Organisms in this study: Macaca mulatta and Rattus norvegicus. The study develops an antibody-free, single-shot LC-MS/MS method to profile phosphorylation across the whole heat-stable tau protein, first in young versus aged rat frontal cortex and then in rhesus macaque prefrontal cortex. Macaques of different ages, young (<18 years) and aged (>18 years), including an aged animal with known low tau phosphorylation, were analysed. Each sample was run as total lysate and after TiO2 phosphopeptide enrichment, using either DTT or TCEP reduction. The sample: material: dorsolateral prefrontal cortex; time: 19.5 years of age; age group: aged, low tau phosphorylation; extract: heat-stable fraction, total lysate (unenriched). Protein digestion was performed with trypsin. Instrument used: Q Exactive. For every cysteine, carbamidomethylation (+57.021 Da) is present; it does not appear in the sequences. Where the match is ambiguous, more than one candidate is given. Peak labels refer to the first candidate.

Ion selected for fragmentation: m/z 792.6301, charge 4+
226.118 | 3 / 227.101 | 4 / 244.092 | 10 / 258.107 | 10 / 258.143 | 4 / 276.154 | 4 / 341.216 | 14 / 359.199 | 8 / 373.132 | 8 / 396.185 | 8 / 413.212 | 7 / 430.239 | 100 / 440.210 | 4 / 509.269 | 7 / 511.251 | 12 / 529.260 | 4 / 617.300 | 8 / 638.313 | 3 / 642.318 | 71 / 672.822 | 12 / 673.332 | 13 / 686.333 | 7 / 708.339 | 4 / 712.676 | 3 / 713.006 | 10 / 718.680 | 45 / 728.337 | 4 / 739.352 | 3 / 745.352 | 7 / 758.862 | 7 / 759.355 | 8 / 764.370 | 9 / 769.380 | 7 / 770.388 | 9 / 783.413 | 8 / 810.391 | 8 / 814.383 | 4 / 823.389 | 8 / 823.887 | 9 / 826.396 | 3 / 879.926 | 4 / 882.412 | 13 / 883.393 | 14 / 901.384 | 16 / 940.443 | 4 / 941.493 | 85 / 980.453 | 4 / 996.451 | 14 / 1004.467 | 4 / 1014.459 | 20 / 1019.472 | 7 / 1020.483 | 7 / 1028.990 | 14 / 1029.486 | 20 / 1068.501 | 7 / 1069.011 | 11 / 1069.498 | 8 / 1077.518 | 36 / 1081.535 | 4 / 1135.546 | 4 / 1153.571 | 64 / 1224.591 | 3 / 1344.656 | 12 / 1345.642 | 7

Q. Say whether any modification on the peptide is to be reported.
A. No reportable modification.

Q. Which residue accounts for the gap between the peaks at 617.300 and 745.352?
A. The separation is 128.052, consistent with glutamine (Q) at residue mass 128.059.

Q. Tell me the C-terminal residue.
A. Lysine, i.e. K.

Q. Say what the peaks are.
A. 718.680 is y19^3, 1077.518 is y19^2, 1014.459 is b10, 1029.486 is y18^2 13C, 901.384 is b9, 996.451 is b10-18, 1028.990 is y18^2, 882.412 is y7, 511.251 is b6-18, 672.822 is y11^2, 1069.011 is y19-17^2, 258.107 is b3, 823.887 is y14^2 13C, 617.300 is y5, 373.132 is internal EDQ, 823.389 is y14^2, 396.185 is y3-17, 1020.483 is y18-17^2, 1019.472 is y8, 686.333 is y18^3, 413.212 is y3, 1068.501 is y19-18^2, 758.862 is y13^2, 509.269 is internal PPSNL, 745.352 is y6, 708.339 is y12^2, 276.154 is y2, 879.926 is y15^2, 258.143 is y2-18, 728.337 is y6-17, 529.260 is b6, 980.453 is y17^2, 814.383 is y14-18^2, 638.313 is internal PPSNLE

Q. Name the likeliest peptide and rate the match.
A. AGEATVEDQIPPSNLETAPVEHHQGFHEK, probability 99%